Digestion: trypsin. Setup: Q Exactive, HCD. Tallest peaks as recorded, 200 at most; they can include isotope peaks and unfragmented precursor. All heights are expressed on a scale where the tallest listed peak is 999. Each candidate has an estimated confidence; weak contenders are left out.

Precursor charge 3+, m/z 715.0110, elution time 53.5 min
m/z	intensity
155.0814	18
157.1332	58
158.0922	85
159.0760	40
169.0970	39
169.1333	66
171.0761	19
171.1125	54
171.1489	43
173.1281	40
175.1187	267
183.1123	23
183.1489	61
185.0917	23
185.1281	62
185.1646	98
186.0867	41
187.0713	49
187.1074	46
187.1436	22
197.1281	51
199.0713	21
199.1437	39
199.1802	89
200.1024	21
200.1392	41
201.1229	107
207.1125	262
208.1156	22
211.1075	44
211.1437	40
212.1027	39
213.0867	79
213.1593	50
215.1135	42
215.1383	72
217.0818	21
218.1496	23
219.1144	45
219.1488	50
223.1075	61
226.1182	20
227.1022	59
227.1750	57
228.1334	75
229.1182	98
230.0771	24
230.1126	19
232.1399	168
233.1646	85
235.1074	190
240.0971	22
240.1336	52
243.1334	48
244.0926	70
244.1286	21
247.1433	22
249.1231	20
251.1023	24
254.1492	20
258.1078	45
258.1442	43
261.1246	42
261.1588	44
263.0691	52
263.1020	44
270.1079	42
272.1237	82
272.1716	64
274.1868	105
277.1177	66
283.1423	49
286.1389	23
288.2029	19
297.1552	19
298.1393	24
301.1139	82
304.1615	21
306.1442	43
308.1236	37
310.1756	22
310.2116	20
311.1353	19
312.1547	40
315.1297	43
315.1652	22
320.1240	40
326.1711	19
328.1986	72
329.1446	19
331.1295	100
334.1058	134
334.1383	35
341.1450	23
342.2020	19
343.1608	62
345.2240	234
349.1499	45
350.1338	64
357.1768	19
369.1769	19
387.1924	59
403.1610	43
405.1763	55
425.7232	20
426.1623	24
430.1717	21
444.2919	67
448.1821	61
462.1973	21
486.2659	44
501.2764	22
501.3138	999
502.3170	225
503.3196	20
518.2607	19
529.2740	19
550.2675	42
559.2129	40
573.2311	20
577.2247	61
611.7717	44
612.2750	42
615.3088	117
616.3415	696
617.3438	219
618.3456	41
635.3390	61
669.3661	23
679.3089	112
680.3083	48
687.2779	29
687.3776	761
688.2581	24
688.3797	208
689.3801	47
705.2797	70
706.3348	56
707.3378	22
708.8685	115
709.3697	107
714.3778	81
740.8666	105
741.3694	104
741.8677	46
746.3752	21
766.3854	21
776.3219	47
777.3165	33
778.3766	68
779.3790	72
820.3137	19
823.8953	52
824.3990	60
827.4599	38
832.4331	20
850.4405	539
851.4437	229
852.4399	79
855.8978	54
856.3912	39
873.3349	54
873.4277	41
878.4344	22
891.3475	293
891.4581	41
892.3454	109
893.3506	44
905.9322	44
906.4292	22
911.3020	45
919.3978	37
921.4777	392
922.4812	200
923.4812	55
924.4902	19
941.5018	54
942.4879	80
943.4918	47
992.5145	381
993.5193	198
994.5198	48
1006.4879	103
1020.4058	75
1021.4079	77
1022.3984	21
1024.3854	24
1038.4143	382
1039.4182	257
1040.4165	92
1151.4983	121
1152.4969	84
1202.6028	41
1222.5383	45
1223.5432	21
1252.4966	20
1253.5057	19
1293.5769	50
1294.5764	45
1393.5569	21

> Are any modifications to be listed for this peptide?
No modifications to list.

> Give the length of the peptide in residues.
Number of residues: 21.

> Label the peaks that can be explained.
501.3138 y5, 687.3776 y7, 616.3415 y6, 850.4405 y8, 921.4777 y9, 1038.4143 b10, 992.5145 y10, 891.3475 b9, 175.1187 y1, 207.1125 int AY-28, 1039.4182 b10 isotope, 345.2240 y3, 851.4437 y8 isotope, 502.3170 y5 isotope, 617.3438 y6 isotope, 688.3797 y7 isotope, 922.4812 y9 isotope, 993.5193 y10 isotope, 235.1074 int AY, 232.1399 y2, 1151.4983 b11, 892.3454 b9 isotope, 185.1646 int VI-28, 1040.4165 b10 2nd isotope, 233.1646 int FI-28, 158.0922 a3, 1152.4969 b11 isotope, 272.1237 int DGV, 301.1139 b4, 852.4399 y8 2nd isotope, 1021.4079 b10-18 isotope, 1020.4058 b10-18, 328.1986 y3-17, 705.2797 b7, 244.0926 int ADG, 444.2919 y4, 277.1177 int FE, 350.1338 int YAD, 343.1608 int ADGV, 185.1281 int IA, 577.2247 b6, 448.1821 b5, 157.1332 int IA-28, 923.4812 y9 2nd isotope, 405.1763 int FEQ, 873.3349 b9-18, 171.1125 int IG, 213.1593 int VI, 1293.5769 b13, 187.0713 int AD, 994.5198 y10 2nd isotope, 689.3801 y7 2nd isotope, 776.3219 b8, 1222.5383 b12, 1294.5764 b13 isotope, 258.1078 int EQ, 263.1020 int DF, 893.3506 b9 2nd isotope, 261.1588 int FI, 315.1297 int QAD, 306.1442 int AAY, 215.1135 y2-17, 186.0867 b3, 618.3456 y6 2nd isotope, 159.0760 int AD-28, 320.1240 int GDF, 559.2129 b6-18, 334.1383 int ADF, 687.2779 b7-18, 230.0771 int GGD, 688.2581 b7-17, 669.3661 y7-18, 240.0971 int EQ-18, 208.1156 int AY-28 isotope, 1223.5432 b12 isotope, 430.1717 b5-18, 200.1024 int QA, 462.1973 int QADF, 503.3196 y5 2nd isotope, 249.1231 int FE-28, 425.7232 y8^2+, 832.4331 y8-18, 230.1126 int EQ-28, 924.4902 y9 3rd isotope, 329.1446 int EQA, 311.1353 int EQA-18

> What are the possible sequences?
AGGDFEQADFIAAYADGVIGR
Probability: 0.99

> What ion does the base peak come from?
mz=501.3138; ion=y5; description=the last 5 residues (GVIGR), charge 1+